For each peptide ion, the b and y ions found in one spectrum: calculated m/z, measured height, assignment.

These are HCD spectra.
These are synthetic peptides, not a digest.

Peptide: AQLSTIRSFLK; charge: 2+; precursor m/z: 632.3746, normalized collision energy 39
147.113 = 0.250 "y1"
200.103 = 1.000 "b2"
260.197 = 0.090 "y2"
313.187 = 0.060 "b3"
400.219 = 0.010 "b4"
407.265 = 0.030 "y3"
476.285 = 0.040 "y8²⁺"
494.297 = 0.070 "y4"
532.827 = 0.040 "y9²⁺"
596.856 = 0.010 "y10²⁺"
614.351 = 0.010 "b6"
650.398 = 0.080 "y5"
763.482 = 0.090 "y6"
770.452 = 0.040 "b7"
857.484 = 0.040 "b8"
864.530 = 0.200 "y7"
951.562 = 0.850 "y8"
1004.552 = 0.070 "b9"
1064.646 = 0.710 "y9"
1117.636 = 0.040 "b10"

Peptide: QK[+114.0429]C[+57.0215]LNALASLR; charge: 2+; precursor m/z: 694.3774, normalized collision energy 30
175.119 = 0.150 "y1"
288.203 = 0.080 "y2"
371.204 = 0.110 "b2"
375.235 = 0.290 "y3"
446.272 = 0.430 "y4"
531.234 = 0.060 "b3"
559.356 = 0.360 "y5"
630.393 = 0.380 "y6"
744.436 = 0.600 "y7"
857.520 = 0.380 "y8"
1017.551 = 1.000 "y9"

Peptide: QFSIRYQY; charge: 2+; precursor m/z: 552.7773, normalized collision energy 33
182.081 = 0.300 "y1"
276.134 = 0.050 "b2"
310.140 = 0.030 "y2"
363.166 = 0.020 "b3"
398.211 = 0.020 "b6²⁺"
462.240 = 0.240 "b7²⁺"
473.203 = 0.010 "y3"
629.304 = 0.260 "y4"
632.352 = 0.020 "b5"
742.388 = 0.160 "y5"
795.415 = 0.140 "b6"
829.420 = 1.000 "y6"
923.473 = 0.030 "b7"
976.489 = 0.140 "y7"

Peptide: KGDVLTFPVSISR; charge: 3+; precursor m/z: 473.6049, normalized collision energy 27
175.119 = 0.030 "y1"
186.124 = 0.040 "b2"
231.637 = 0.010 "y4²⁺"
262.151 = 0.060 "y2"
301.151 = 0.010 "b3"
307.679 = 0.020 "b6²⁺"
329.698 = 0.830 "y6²⁺"
375.235 = 0.080 "y3"
400.219 = 0.060 "b4"
403.232 = 0.070 "y7²⁺"
429.740 = 0.020 "b8²⁺"
462.267 = 1.000 "y4"
513.303 = 0.120 "b5"
561.336 = 0.360 "y5"
614.351 = 0.360 "b6"
658.388 = 0.870 "y6"
761.419 = 0.650 "b7"
805.457 = 0.030 "y7"
906.504 = 0.010 "y8"
957.540 = 0.010 "b9"

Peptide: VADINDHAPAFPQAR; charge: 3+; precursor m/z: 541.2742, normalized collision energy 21
171.113 = 0.240 "b2"
236.137 = 0.080 "y4²⁺"
286.140 = 0.050 "b3"
309.672 = 0.020 "y5²⁺"
383.180 = 0.010 "b7²⁺"
393.716 = 0.090 "y7²⁺"
399.224 = 0.010 "b4"
418.698 = 0.050 "b8²⁺"
429.235 = 0.010 "y8²⁺"
471.267 = 0.180 "y4"
497.764 = 0.010 "y9²⁺"
502.743 = 0.040 "b10²⁺"
555.278 = 0.010 "y10²⁺"
576.278 = 0.040 "b11²⁺"
612.299 = 0.120 "y11²⁺"
618.336 = 0.030 "y5"
668.841 = 0.090 "y12²⁺"
689.373 = 0.010 "y6"
726.355 = 1.000 "y13²⁺"
761.873 = 0.520 "y14²⁺"
786.426 = 0.090 "y7"
836.390 = 0.040 "b8"
857.463 = 0.010 "y8"
1004.480 = 0.040 "b10"
1151.548 = 0.020 "b11"

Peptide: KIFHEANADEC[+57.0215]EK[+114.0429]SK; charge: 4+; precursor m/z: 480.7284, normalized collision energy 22
147.113 = 0.070 "y1"
234.145 = 0.380 "y2"
238.645 = 0.040 "y3²⁺"
242.186 = 0.010 "b2"
263.660 = 0.030 "b4²⁺"
303.166 = 0.030 "y4²⁺"
328.182 = 0.050 "b5²⁺"
363.700 = 0.070 "b6²⁺"
383.182 = 0.260 "y5²⁺"
385.852 = 0.060 "b10³⁺"
420.722 = 0.100 "b7²⁺"
439.196 = 0.100 "b11³⁺"
447.703 = 0.130 "y6²⁺"
456.240 = 0.230 "b8²⁺"
476.283 = 0.590 "y3"
482.210 = 0.020 "b12³⁺"
513.754 = 1.000 "b9²⁺"
526.314 = 0.060 "b4"
540.735 = 0.020 "y8²⁺"
560.242 = 0.040 "y13³⁺"
562.923 = 0.200 "b13³⁺"
578.275 = 0.910 "b10²⁺"
591.934 = 0.070 "b14³⁺"
597.756 = 0.090 "y9²⁺"
597.937 = 0.120 "y14³⁺"
605.325 = 0.660 "y4"
633.275 = 0.060 "y10²⁺"
655.356 = 0.020 "b5"
658.290 = 0.220 "b11²⁺"
722.812 = 0.110 "b12²⁺"
765.356 = 0.280 "y5"
894.399 = 0.030 "y6"
1026.500 = 0.030 "b9"

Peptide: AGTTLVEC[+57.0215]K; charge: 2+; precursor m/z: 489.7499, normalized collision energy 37
129.066 = 0.120 "b2"
147.113 = 0.170 "y1"
230.114 = 0.100 "b3"
268.131 = 0.040 "y4²⁺"
307.143 = 1.000 "y2"
324.673 = 0.020 "y5²⁺"
436.186 = 0.360 "y3"
444.245 = 0.020 "b5"
535.254 = 0.590 "y4"
648.339 = 0.370 "y5"
749.386 = 0.210 "y6"
850.434 = 0.020 "y7"
907.455 = 0.030 "y8"

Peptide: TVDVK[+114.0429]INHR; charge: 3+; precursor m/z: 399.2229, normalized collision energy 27
175.119 = 0.110 "y1"
201.123 = 0.170 "b2"
312.178 = 0.090 "y2"
316.150 = 0.030 "b3"
391.225 = 0.330 "y5²⁺"
426.221 = 0.270 "y3"
440.759 = 0.210 "y6²⁺"
498.273 = 1.000 "y7²⁺"
539.305 = 0.410 "y4"
547.807 = 0.200 "y8²⁺"
781.443 = 0.230 "y5"

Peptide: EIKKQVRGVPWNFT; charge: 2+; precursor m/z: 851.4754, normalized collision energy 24
661.391 = 0.125 "b11²⁺"
664.309 = 0.875 "y5"
718.412 = 0.625 "b12²⁺"
730.412 = 0.375 "y12²⁺"
786.954 = 0.125 "y13²⁺"
791.946 = 1.000 "b13²⁺"
1038.642 = 1.000 "b9"
1203.627 = 0.250 "y10"
1331.722 = 0.125 "y11"

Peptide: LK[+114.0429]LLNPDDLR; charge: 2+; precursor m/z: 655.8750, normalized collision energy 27
175.119 = 0.040 "y1"
288.203 = 0.320 "y2"
356.229 = 0.320 "b2"
403.230 = 0.070 "y3"
469.313 = 0.270 "b3"
518.257 = 0.010 "y4"
582.397 = 0.180 "b4"
599.333 = 0.270 "y9²⁺"
615.310 = 0.560 "y5"
696.440 = 0.180 "b5"
729.353 = 0.450 "y6"
842.437 = 0.510 "y7"
908.520 = 0.020 "b7"
955.521 = 1.000 "y8"
1023.547 = 0.110 "b8"
1136.631 = 0.020 "b9"